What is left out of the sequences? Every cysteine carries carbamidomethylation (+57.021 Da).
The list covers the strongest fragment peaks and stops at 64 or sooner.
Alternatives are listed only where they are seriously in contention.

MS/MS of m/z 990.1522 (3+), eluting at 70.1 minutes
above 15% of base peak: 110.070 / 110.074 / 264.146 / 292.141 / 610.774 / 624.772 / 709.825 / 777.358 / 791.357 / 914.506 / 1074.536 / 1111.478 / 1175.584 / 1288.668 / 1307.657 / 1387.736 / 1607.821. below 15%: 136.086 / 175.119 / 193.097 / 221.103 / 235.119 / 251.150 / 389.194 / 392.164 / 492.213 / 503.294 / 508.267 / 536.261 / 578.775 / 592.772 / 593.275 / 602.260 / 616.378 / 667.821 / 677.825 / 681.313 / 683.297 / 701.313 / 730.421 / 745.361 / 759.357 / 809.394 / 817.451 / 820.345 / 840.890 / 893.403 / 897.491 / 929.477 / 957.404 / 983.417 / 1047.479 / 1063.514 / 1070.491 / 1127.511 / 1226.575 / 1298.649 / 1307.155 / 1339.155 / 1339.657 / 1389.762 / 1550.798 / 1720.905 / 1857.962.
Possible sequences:
1. (ac)-AGHPFMWNQHLGYVLTCPSNLGTGLR [0.99]
Formula: C133H198N38O36S2 | Monoisotopic mass: 2967.4272 Da | Precursor error: +2.5 ppm | Bond coverage: 16 of 25 | Organism: Homo sapiens | Neutral mass: 2967.435 Da | Residues whose order the peaks leave open: A1-M6, W7-N8, G22-L25
Assignments: 110.070: Imm-H; 175.119: y1; 235.119: int HP; 251.150: int HL; 292.141: int GHP; 492.213: b8²⁺; 503.294: y5; 616.378: y6; 624.772: b10²⁺; 681.313: b11²⁺; 683.297: b6; 701.313: b12-NH3²⁺; 709.825: b12²⁺; 730.421: y7; 791.357: b13²⁺; 817.451: y8; 840.890: b14²⁺; 914.506: y9; 929.477: y17²⁺; 983.417: b8; 1074.536: y10; 1111.478: b9; 1175.584: y11; 1288.668: y12; 1387.736: y13; 1550.798: y14; 1607.821: y15; 1720.905: y16; 1857.962: y17

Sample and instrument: Biological source: Homo sapiens. Conditions of this sample: clinical group: histologically normal; time: adult; material: heart; extract: SDS-PAGE gel protein fractionation; method: gel fractionation, LTQ Orbitrap Elite; fraction: 14. Proteins were digested with trypsin. Precursors were fragmented using HCD.